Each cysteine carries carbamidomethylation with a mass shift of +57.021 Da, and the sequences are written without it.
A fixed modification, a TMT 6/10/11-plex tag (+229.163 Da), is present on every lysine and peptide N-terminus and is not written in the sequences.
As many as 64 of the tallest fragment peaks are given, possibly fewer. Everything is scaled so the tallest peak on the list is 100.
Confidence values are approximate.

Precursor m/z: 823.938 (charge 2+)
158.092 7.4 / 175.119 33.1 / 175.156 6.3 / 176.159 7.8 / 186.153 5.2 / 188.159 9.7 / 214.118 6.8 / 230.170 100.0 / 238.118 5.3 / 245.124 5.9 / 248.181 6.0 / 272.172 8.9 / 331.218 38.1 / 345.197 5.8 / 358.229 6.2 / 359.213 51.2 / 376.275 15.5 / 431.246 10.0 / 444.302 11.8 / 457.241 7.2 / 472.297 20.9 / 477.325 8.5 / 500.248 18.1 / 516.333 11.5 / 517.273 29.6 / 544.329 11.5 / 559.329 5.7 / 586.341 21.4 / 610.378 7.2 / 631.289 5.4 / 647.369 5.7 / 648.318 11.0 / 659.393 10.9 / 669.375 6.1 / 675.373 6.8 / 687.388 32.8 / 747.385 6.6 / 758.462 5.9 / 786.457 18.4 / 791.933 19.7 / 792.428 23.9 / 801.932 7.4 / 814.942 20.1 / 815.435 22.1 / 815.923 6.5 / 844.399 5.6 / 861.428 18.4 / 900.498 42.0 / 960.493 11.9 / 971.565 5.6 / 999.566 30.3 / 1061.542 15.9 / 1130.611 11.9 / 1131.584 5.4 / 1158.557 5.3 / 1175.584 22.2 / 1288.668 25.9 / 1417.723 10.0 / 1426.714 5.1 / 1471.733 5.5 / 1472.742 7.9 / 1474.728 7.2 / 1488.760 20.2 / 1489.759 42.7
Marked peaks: 175.119 [y1 +R]; 517.273 [y5]; 648.318 [y6 +M]; 747.385 [y7 +V]; 861.428 [y8 +N]; 960.493 [y9 +V]; 1061.542 [y10 +T]; 1175.584 [y11 +N]; 1288.668 [y12 +L]; 359.213 [b1 +E]; 472.297 [b2 +L]; 586.341 [b3 +N]; 687.388 [b4 +T]; 786.457 [b5 +V]; 900.498 [b6 +N]; 999.566 [b7 +V]; 1130.611 [b8 +M]; 158.092 [y1-NH3]; 245.124 [y2-NH3]; 500.248 [y5-NH3]; 631.289 [y6-NH3]; 844.399 [y8-NH3]; 1158.557 [y11-NH3]; 669.375 [b4-H2O]; 331.218 [a1]; 444.302 [a2]; 659.393 [a4]; 758.462 [a5]; 814.942 [precursor-H2O²⁺]; 815.435 [precursor-NH3²⁺]; 214.118 [internal VN]; 230.170 [intact tag]
Peptide: ELNTVNVMPSASR (99%)
PTMs: only the fixed ones | Calculated mass: 1645.8660 Da | Bond coverage: 9 of 12 | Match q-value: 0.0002 | Observed mass: 1645.861 Da | Order not fixed by the main ion series: P9-S12

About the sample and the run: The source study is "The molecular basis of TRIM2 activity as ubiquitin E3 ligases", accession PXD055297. The study's record names Homo sapiens and Mus musculus. The sample: method: TMT isobaric labelling, high pH reversed-phase fractionation, nanoLC-MS/MS DDA; fraction: fraction 10. Proteins were subjected to digestion with trypsin. Fragmentation = HCD.